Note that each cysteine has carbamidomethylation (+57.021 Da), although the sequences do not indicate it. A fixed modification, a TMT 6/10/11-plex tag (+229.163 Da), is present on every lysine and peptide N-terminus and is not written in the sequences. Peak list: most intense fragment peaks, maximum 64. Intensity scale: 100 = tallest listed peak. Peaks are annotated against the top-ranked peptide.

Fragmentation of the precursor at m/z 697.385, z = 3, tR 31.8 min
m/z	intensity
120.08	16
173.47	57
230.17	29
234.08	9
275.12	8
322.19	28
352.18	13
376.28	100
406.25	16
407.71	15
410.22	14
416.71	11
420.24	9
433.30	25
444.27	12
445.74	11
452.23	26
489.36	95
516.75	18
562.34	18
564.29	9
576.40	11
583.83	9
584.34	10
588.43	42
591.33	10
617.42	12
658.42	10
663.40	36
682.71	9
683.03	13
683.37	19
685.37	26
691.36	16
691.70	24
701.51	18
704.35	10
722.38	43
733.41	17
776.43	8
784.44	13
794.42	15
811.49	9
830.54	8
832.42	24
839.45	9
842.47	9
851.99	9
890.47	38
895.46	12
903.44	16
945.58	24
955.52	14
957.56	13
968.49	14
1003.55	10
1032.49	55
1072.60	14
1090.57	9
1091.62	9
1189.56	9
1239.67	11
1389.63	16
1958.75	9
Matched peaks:
230.17	whole tag
376.28	y1
489.36	y2
588.43	y3
701.51	y4
704.35	b4
832.42	b5
839.45	b6-CH4SO
903.44	b6
945.58	y6
968.49	b7-CH4SO
1032.49	b7
1389.63	b10
Peptide: EPM(ox)TQAEIEDLVLK - 99%
Mods: oxidation on M3
Theoretical neutral mass: 2089.1383 Da
Cleavages seen: 9 of 13
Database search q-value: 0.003
Source protein: Uridine 5'-monophosphate synthase (CHLRE_01g048950v5, A0A2K3E7W9)
Location: 31-44

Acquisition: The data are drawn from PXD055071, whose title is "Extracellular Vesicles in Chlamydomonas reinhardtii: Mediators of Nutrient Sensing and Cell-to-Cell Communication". Sample origin: Chlamydomonas reinhardtii. Sample conditions: material: extracellular vesicles from culture medium. Proteolysis: trypsin. These are HCD spectra acquired on Orbitrap Fusion.